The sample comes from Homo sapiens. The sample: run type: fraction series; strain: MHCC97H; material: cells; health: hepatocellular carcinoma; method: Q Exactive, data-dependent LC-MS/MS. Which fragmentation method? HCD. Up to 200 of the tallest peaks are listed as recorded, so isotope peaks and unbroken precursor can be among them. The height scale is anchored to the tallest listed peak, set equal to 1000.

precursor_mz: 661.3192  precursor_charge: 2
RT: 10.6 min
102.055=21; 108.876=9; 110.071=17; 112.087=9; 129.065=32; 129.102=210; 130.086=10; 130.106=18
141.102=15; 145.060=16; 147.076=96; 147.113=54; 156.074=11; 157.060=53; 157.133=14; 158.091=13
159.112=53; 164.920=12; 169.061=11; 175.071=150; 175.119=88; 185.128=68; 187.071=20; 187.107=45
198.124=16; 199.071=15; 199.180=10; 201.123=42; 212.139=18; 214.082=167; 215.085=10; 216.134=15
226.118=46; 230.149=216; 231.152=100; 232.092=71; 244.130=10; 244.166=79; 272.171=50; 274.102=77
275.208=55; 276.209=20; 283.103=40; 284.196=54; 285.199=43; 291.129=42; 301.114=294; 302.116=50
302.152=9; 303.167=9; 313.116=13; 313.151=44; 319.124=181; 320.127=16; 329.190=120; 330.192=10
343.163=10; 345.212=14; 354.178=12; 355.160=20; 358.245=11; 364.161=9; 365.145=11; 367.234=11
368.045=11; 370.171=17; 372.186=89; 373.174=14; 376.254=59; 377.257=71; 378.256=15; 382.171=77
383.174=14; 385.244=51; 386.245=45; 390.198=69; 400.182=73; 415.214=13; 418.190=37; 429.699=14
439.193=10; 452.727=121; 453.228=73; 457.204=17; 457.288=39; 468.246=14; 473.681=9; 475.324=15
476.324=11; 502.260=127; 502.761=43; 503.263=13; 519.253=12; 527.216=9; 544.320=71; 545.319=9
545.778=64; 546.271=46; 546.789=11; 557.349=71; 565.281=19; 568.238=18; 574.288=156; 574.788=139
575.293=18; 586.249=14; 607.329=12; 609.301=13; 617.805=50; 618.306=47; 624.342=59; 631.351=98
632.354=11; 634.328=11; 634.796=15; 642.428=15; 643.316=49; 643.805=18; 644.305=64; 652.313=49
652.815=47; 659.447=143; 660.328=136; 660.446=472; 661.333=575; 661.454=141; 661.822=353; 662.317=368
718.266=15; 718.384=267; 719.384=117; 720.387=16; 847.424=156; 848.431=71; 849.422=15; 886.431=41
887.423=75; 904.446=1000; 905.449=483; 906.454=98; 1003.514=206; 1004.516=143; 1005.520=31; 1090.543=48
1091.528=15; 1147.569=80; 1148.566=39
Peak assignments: 175.119 is y1, 272.171 is y2, 329.190 is y3, 457.288 is y4, 544.320 is y5, 631.351 is y6, 718.384 is y7, 847.424 is y8, 904.446 is y9, 452.727 is y9^2+, 1003.514 is y10, 502.260 is y10^2+, 1090.543 is y11, 545.778 is y11^2+, 1147.569 is y12, 574.288 is y12^2+, 617.805 is y13^2+, 175.071 is b2, 232.092 is b3, 319.124 is b4, 418.190 is b5, 158.091 is y1-17, 415.214 is y8-18^2+, 886.431 is y9-18, 887.423 is y9-17, 565.281 is y12-18^2+, 157.060 is b2-18, 214.082 is b3-18, 301.114 is b4-18, 400.182 is b5-18, 457.204 is b6-18, 586.249 is b7-18, 147.076 is a2, 291.129 is a4, 390.198 is a5, 652.313 is precursor-18^2+, 145.060 is internal SG, 159.112 is internal SV-28, 169.061 is internal GE-18, 187.071 is internal GE, 187.107 is internal SV, 198.124 is internal SK-18, 216.134 is internal SK, 226.118 is internal GSV-18, 244.130 is internal GSV, 274.102 is internal GES, 303.167 is internal SSK, 373.174 is internal SVGE, 102.055 is imm E, 112.087 is imm R-17, 215.085 is b3-18 13C, 302.116 is b4-18 13C, 320.127 is b4 13C, 330.192 is y3 13C, 453.228 is y9^2+ 13C, 502.761 is y10^2+ 13C, 503.263 is y10^2+ 13C2, 545.319 is y5 13C, 574.788 is y12^2+ 13C, 575.293 is y12^2+ 13C2, 618.306 is y13^2+ 13C, 632.354 is y6 13C, 652.815 is precursor-18^2+ 13C, 719.384 is y7 13C, 720.387 is y7 13C2, 848.431 is y8 13C, 905.449 is y9 13C, 906.454 is y9 13C2, 1004.516 is y10 13C, 1005.520 is y10 13C2, 1148.566 is y12 13C
Leading candidate: SSGSVGESSSKGPR (99%)
PTMs: none
Theoretical neutral mass: 1320.6270 Da
Precursor mass error: -2.4 ppm
Matched intensity: 57%
Species: Homo sapiens
Residues whose order the peaks leave open: none